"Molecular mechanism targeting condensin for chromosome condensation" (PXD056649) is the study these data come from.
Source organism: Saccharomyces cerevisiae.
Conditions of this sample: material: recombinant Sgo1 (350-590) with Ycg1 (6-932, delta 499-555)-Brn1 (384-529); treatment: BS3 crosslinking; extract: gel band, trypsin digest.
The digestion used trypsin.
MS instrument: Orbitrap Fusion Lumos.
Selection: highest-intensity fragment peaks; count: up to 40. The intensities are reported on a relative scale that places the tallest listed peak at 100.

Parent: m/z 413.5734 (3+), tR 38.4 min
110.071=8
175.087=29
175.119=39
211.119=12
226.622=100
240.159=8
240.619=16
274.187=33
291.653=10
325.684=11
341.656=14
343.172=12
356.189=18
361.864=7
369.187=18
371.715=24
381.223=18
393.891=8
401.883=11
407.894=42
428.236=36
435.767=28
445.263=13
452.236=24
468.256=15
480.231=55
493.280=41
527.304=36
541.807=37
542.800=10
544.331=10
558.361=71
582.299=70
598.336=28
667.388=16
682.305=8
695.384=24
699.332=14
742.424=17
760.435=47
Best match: [+26.0157]-ARDVNIVNRR
Confidence: 0.65
Close rivals: something unlisted 0.35
Observed mass: 1237.698 Da
Fragment ions: y1 = 175.12; b5²⁺ = 291.65; b3 = 369.19; y9³⁺ = 381.22; p-NH3³⁺ = 407.89; y3-NH3 = 428.24; y7²⁺ = 435.77; y3 = 445.26; b4 = 468.26; y8²⁺ = 493.28; y4-NH3 = 527.30; y4 = 544.33; b5 = 582.30; a6 = 667.39; b6 = 695.38